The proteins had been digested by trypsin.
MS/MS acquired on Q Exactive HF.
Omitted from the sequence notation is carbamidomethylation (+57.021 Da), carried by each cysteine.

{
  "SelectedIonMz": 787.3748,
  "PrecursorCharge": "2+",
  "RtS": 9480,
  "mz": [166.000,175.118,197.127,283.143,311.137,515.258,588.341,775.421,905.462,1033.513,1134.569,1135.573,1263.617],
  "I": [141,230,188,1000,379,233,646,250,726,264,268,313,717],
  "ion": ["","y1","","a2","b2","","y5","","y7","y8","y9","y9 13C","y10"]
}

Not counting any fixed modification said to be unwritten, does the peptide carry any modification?
The answer is no.

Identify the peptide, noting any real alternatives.
FYETQMWQIATR - 99%

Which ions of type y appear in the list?
y1, y5, y7, y8, y9 and y10.